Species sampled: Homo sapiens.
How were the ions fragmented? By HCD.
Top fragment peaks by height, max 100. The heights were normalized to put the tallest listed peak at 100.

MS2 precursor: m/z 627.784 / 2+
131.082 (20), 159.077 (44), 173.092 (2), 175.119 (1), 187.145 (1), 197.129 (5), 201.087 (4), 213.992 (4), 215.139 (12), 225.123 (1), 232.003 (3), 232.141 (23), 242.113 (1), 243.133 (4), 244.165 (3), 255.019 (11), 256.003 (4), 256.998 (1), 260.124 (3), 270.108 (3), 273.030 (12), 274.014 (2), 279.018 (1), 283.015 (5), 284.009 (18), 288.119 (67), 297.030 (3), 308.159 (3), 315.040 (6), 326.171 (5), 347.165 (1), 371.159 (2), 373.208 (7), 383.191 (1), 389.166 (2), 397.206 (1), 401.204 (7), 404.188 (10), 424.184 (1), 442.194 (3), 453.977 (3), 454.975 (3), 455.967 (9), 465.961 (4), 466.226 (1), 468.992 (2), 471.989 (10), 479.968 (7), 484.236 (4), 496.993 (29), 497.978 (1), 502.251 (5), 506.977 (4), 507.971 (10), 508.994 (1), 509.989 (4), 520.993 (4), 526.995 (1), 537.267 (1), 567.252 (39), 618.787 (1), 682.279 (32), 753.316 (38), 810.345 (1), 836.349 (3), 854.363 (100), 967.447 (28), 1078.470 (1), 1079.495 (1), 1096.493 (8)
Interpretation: SAEITADYGDGR, probability 0.99
Modified residues: none | Formula: C51H79N15O22 | Calculated monoisotopic mass: 1253.5524 Da | Matched intensity: 71% | Bonds covered: 10 of 11 | Protein: Melanoma-associated antigen E2 (MAGEE2, Q8TD90) | Residues: 12-23 | Species: Homo sapiens
Assigned peaks: 131.082: a2, 159.077: b2, 173.092: internal-TA, 175.119: y1, 187.145: internal-IT-CO, 197.129: internal-IT-H2O, 201.087: internal-AE, 215.139: internal-IT, 225.123: internal-EI-H2O, 232.141: y2, 243.133: internal-EI, 260.124: a3, 270.108: b3-H2O, 288.119: b3, 347.165: y3, 373.208: a4, 383.191: b4-H2O, 401.204: b4, 404.188: y4, 502.251: b5, 567.252: y5, 682.279: y6, 753.316: y7, 836.349: y8-H2O, 854.363: y8, 967.447: y9, 1078.470: y10-H2O, 1096.493: y10